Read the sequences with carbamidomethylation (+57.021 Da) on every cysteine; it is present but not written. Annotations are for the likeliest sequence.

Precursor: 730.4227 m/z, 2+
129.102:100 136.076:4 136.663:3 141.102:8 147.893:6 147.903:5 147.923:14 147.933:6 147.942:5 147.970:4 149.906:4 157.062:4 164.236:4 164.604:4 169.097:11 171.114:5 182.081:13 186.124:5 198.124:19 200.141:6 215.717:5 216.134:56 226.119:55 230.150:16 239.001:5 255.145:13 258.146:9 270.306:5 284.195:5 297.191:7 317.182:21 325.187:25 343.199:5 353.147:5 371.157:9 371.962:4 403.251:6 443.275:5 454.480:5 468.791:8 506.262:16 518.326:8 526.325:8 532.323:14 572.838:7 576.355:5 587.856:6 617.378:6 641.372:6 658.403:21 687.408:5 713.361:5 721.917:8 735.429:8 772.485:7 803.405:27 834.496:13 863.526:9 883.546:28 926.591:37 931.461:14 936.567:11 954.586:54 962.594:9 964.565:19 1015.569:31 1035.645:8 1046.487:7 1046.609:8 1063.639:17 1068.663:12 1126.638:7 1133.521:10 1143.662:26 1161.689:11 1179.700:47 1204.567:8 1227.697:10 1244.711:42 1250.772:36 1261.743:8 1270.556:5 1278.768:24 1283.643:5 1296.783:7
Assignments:
b2+	216.134
internal PQ	226.119
b9+	954.586
b11+	1179.700
y11+	1244.711
a9+	926.591
a12+	1250.772
y9+	1015.569
b8+	883.546
y10+	1143.662
internal PQV	325.187
b12+	1278.768
b6+	658.403
b3+	317.182
b2-H2O+	198.124
y4+	506.262
internal KT	230.150
y1+	182.081
internal AP	169.097
b9-H2O+	936.567
b11-H2O+	1161.689
y11-NH3+	1227.697
p-NH3++	721.917
b10++	526.325
internal AP-CO	141.102
b12-NH3+	1261.743
b9-H2O++	468.791
y10-NH3+	1126.638
internal PKA	297.191
b6-NH3+	641.372
internal KA	200.141
internal TKGR	443.275
internal KG	186.124
Y immonium	136.076
Peptide matches:
1. SKTKGRPKAPQVY | 0.99
Molecular formula: C65H110N20O18
Precursor error: +0.1 ppm
Cleavages seen: 9 of 12
Measured neutral mass: 1458.831 Da
Peptide ends: one end was not made by the enzyme
Residues the ladder does not order: S1-K2, G5-R6, P7-K8

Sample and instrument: Organism: Caenorhabditis elegans. The study asks whether the disordered C-terminal domain of the synaptonemal complex protein SYP-4 carries phosphorylation sites that regulate meiotic crossovers in C. elegans. HA-tagged SYP-4 was immunoprecipitated from meiotic nuclei of synchronised young adults (three biological replicates; two trypsin-digested, one chymotrypsin-digested) and analysed for phosphosites. There are no treatment or genotype comparisons. The sample: strain: syp-4::ha(ie29); gfp::cosa-1(meIs8); genotype: HA-tagged SYP-4, GFP-tagged COSA-1; material: meiotic nuclei from germline; time: young adult (48 hours after L1); medium: peptone-enriched nematode growth medium with E. coli OP50; treatment: bait: anti-HA antibody (SYP-4::HA); extract: anti-HA immunoprecipitation, in-gel digestion. The protease used was chymotrypsin.